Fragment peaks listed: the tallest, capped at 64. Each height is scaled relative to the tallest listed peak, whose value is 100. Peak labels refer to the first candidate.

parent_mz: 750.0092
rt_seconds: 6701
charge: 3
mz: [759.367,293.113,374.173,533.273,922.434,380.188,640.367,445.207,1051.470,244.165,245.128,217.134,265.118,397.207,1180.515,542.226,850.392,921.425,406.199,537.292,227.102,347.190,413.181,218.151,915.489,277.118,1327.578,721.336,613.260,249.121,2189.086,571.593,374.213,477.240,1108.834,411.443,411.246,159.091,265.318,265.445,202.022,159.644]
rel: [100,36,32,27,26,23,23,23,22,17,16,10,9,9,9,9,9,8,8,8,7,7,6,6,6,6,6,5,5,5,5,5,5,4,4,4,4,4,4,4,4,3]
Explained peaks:
* 218.151 = y2
* 347.190 = y3
* 533.273 = y4
* 759.367 = y6
* 380.188 = y6²⁺
* 922.434 = y7
* 1051.470 = y8
* 1180.515 = y9
* 1327.578 = y10
* 293.113 = b2
* 406.199 = b3
* 477.240 = b4
* 850.392 = b7
* 921.425 = b8
* 265.118 = a2
* 217.134 = int. PF-CO
* 227.102 = int. PE
* 245.128 = int. PF
* 249.121 = int. FE-CO
* 277.118 = int. FE
* 374.173 = int. PFE
* 413.181 = int. PEW
* 445.207 = int. APFE
* 542.226 = int. PEWE
* 613.260 = int. PEWEA
* 159.091 = W immonium
Likeliest peptide: YELAPFEAFEEYPEWEAK
Est. probability: 99%
Elemental formula: C108H142N20O33; Theoretical neutral mass: 2247.0048 Da; Error: +0.4 ppm; Backbone bonds with an ion: 12 of 17; Protein match: Aminopeptidase AmpS (ampS, P39762); Species: Bacillus subtilis; Measured neutral mass: 2247.006 Da; Stretches of unproven order: Y1-E2, P5-E7, P13-E14, A17-K18

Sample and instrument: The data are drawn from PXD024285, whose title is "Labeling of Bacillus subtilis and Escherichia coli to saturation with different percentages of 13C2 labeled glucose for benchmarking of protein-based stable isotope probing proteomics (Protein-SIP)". Species listed for the study: Escherichia coli and Bacillus subtilis subsp. subtilis 6051-HGW. The sample: strain: ATCC 6051; material: cells; medium: Bacillus minimal medium with glucose; treatment: glucose-2-13C labeling; dose: 0% 13C2 glucose (natural abundance). Protease: trypsin. Fragmentation: HCD; instrument: Q Exactive Plus.